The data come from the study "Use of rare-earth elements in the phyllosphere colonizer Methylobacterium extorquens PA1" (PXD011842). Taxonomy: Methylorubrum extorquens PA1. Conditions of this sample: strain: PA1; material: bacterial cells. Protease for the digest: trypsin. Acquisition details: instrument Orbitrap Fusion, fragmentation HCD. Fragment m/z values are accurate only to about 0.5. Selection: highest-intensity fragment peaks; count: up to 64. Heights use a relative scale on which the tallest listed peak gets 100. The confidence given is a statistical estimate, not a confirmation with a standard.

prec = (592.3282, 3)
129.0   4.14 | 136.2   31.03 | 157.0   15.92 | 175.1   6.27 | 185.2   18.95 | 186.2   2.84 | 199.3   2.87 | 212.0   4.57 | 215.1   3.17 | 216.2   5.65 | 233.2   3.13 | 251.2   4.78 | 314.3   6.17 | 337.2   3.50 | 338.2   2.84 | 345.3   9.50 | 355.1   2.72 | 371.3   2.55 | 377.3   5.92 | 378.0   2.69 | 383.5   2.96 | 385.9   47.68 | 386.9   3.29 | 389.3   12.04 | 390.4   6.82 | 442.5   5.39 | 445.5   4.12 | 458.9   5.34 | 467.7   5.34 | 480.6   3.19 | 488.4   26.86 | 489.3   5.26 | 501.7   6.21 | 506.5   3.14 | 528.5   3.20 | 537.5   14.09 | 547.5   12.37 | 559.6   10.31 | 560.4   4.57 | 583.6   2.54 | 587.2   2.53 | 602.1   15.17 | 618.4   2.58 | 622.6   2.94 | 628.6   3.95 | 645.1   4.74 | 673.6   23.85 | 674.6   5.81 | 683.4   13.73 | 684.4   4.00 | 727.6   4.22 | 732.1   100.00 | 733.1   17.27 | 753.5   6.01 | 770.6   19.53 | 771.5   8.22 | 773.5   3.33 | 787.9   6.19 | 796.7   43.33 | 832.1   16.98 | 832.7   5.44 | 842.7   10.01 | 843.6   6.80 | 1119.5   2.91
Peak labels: 136.2 Imm-Y | 175.1 y1 | 199.3 b2-NH3 | 216.2 b2 | 385.9 y7++ | 389.3 y3 | 442.5 b4 | 488.4 y4 | 489.3 y4 13C | 559.6 y5 | 560.4 y5 13C | 628.6 b6 | 673.6 y6 | 674.6 y6 13C | 727.6 b7 | 753.5 y7-NH3 | 770.6 y7 | 771.5 y7 13C | 842.7 b8 | 843.6 b8 13C
Rank 1: SKLLGEVDYPNAVTLR (confidence 0.99)
Modified residues: none | Mass error: +0.2 ppm | Backbone bonds with an ion: 11 of 15 | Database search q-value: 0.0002 | Organism: Methylorubrum extorquens | Residues the ladder does not order: S1-K2, G5-E6, T14-L15